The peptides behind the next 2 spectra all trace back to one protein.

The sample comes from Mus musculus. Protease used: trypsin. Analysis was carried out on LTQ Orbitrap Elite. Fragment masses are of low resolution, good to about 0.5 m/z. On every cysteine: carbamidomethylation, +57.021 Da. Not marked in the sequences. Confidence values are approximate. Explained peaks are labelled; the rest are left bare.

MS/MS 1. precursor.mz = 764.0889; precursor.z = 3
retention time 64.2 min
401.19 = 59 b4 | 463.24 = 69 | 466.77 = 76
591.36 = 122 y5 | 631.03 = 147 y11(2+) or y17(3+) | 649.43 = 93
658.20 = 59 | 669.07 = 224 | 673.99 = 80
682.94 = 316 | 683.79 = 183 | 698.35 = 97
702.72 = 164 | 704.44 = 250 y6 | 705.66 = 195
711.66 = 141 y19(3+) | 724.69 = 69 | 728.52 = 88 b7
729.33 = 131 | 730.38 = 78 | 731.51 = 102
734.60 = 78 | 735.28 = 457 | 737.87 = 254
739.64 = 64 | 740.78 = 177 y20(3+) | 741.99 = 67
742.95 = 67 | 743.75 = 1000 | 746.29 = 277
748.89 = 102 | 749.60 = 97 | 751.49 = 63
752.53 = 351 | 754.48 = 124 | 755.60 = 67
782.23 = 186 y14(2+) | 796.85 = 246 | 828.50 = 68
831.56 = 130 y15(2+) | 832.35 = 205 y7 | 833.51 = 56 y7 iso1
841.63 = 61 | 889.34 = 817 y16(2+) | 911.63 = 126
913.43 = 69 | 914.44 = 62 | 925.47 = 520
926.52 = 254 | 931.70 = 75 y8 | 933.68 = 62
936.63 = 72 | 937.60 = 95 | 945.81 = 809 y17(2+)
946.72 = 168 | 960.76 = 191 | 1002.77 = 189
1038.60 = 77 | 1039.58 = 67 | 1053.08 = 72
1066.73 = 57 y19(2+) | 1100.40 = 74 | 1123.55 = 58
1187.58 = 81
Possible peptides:
#1 ASEIIDVSSKAEEVKITTITR	confident, 99%

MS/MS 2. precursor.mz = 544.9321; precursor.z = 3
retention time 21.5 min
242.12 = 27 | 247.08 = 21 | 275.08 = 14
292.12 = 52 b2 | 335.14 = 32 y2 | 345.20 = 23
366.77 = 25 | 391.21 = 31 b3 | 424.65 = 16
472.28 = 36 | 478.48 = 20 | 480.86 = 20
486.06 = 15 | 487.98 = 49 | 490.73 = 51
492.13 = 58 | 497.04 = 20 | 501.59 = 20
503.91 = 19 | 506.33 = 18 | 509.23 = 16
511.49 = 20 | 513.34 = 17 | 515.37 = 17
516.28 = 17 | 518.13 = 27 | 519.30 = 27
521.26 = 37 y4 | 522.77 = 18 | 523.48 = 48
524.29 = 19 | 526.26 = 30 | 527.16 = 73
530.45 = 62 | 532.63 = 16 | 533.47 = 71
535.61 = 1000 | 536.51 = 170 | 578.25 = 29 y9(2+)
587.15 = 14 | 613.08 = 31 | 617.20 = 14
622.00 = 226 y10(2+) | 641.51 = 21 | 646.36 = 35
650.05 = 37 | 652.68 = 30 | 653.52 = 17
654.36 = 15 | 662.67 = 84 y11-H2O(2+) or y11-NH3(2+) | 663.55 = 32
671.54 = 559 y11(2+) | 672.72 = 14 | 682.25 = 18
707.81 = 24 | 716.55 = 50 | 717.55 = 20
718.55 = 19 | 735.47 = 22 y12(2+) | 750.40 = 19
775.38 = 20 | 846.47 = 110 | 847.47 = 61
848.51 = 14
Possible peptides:
#1 YKVSYNKQTGECR	confident, 99%

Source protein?
Titin (Ttn, A2ASS6).